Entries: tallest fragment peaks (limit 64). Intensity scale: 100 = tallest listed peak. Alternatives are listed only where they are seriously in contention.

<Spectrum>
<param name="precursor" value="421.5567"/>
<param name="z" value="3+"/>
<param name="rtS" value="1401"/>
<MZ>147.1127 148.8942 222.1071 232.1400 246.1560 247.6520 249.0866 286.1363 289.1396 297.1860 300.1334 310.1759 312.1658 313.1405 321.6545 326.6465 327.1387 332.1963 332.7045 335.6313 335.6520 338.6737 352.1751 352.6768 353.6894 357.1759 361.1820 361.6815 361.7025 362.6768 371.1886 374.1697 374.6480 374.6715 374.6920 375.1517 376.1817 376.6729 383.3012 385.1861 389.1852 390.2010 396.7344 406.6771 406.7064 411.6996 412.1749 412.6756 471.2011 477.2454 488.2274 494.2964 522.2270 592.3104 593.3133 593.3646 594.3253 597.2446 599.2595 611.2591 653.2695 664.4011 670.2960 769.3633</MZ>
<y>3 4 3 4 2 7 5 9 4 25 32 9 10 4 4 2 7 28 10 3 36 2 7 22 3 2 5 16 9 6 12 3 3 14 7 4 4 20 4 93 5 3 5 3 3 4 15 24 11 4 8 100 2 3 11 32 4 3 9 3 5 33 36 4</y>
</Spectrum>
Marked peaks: y1 147.1127, y4 2+ 247.6520, y5 2+ 297.1860, b5 2+ 300.1334, y2 310.1759, a3 312.1658, b6-H2O 2+ 326.6465, b6-NH3 2+ 327.1387, y6 2+ 332.7045, b6 2+ 335.6520, b7-H2O 2+ 376.1817, b7-NH3 2+ 376.6729, b7 2+ 385.1861, y7 2+ 396.7344, b8-H2O 2+ 411.6996, b4 471.2011, b9 2+ 477.2454, y4 494.2964, y5 593.3646, b5 599.2595, b6-NH3 653.2695, y6 664.4011, b6 670.2960, b7 769.3633
Candidate peptides:
* THTMQAVAIYK, 98%
Modified residues: none | Formula: C56H91N15O16S | Explained intensity: 64% | Bond coverage: 6 of 10 | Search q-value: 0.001 | Protein: Large ribosomal subunit protein eL42 (rpl44e, A0A060HUA7) | Measured neutral mass: 1261.648 Da | Residues the ladder does not order: T1-M4, A8-I9

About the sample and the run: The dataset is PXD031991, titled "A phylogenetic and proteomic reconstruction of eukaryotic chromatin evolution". Experimental condition: organism: Acanthamoeba castellanii; extract: acid-extracted histones. Digest: trypsin. Tandem mass spectra were obtained on Orbitrap Fusion Lumos by means of CID fragmentation.